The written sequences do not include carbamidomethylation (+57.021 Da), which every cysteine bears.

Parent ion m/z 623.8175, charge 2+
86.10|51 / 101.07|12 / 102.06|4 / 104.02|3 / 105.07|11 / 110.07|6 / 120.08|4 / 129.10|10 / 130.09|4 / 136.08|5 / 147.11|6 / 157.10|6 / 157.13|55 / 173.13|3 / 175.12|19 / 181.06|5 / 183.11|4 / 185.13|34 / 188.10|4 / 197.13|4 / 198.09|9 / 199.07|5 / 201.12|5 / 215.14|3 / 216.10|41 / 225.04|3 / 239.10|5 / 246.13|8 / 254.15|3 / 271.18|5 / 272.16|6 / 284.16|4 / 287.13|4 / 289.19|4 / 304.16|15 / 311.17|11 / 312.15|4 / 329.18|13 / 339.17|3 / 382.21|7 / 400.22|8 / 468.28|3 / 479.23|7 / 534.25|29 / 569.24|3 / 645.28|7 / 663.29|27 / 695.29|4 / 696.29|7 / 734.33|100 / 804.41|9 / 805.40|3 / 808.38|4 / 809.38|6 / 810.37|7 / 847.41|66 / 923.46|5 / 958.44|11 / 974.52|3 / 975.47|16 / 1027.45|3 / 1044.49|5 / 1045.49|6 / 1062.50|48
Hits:
1) ALSQLAETEER (firm)
Mods: none | Molecular formula: C51H87N15O21 | Calculated mass: 1245.6201 Da | Explained intensity: 79% | Backbone bonds with an ion: 8 of 10 | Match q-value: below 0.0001 | Measured neutral mass: 1245.620 Da
Peak identities: 734.33 -> y6, 847.41 -> y7, 157.13 -> a2, 86.10 -> imm L/I, 1062.50 -> y9, 216.10 -> int. SQ, 185.13 -> b2, 534.25 -> y4, 663.29 -> y5, 175.12 -> y1, 975.47 -> y8, 304.16 -> y2, 329.18 -> int. LSQ, 101.07 -> imm Q, 958.44 -> y8-NH3, 311.17 -> int. LSQ-H2O, 198.09 -> int. SQ-H2O, 400.22 -> b4, 382.21 -> b4-H2O, 645.28 -> y5-H2O, 479.23 -> y8-H2O++, 272.16 -> b3, 1045.49 -> y9-NH3, 201.12 -> int. LS, 1044.49 -> y9-H2O, 287.13 -> y2-NH3, 102.06 -> imm E, 188.10 -> int. SQ-CO, 183.11 -> int. LS-H2O, 173.13 -> int. LS-CO, 254.15 -> b3-H2O

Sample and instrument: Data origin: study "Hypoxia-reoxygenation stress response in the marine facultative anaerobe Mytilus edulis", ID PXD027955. In terms of species, the sample is from Mytilus edulis. Protease for the digest: trypsin. Run on Q Exactive.